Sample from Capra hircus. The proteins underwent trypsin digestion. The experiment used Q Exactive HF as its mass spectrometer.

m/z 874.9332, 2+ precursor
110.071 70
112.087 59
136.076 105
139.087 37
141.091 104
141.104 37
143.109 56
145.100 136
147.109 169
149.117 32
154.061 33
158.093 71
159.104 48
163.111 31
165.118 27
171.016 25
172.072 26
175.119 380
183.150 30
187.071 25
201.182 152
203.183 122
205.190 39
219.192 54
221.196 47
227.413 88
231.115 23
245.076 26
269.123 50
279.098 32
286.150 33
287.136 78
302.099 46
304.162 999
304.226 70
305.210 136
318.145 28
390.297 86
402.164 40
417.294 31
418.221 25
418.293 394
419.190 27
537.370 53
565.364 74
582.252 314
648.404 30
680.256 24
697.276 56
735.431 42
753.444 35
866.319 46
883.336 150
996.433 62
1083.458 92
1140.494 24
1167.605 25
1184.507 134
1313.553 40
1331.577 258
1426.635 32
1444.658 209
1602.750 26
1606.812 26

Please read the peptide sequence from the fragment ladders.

The precursor m/z of 874.9332 at charge 2+ translates to a neutral mass of 1747.852 Da.

The y ladder begins at 19.018 (water plus a proton) and is read from the C-terminus:
y1 175.119: +156.101 = R
y2 304.162: +129.043 = E
y3 419.190: +115.028 = D
y4 582.252: +163.062 = Y
y5 697.276: +115.024 = D
y(n) 883.336: +186.060 = possibly W, or A + D, or E + G (order not shown)
y(n) 996.433: +113.097 = L/I
y(n) 1083.458: +87.025 = S
y(n) 1184.507: +101.049 = T
y(n) 1331.577: +147.070 = F
Remaining mass between the last y ion and MH+: 417.28 = L/I with the terminal +304.21

We read the b series from the N-terminus, starting from a proton (1.007):
b1 418.293: +417.286 = L/I with the terminal +304.21
b2 565.364: +147.071 = F
b4 753.444: +188.080 = possibly G + M, or S + T (order not shown)
b(n) 1167.605: +414.161 = residues left unassigned

So far the sequence reads [iTRAQ8plex]-LFTSL<gap 186.060>DYDER, with masses in place of the unread parts. Mass does not tell L from I, so L stands for either.

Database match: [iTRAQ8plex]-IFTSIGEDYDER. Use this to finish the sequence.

186.060 Da is GE, whose residues add up to 186.064.
Peptide mass: 1747.857 Da (calculated).

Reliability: secure, 99%
Labelled peaks:
112.09 R-NH3 immonium
136.08 Y immonium
158.09 y1-NH3
175.12 y1
187.07 int GE
245.08 int ED
279.10 int DY
286.15 y2-H2O
287.14 y2-NH3
302.10 int GED
304.16 y2
305.21 cleaved tag
390.30 a1
402.16 y3-NH3
418.29 b1
419.19 y3
537.37 a2
565.36 b2
582.25 y4
648.40 b3-H2O
680.26 y5-NH3
697.28 y5
735.43 b4-H2O
753.44 b4
866.32 y7-NH3
883.34 y7
996.43 y8
1083.46 y9
1167.61 b8
1184.51 y10
1313.55 y11-H2O
1331.58 y11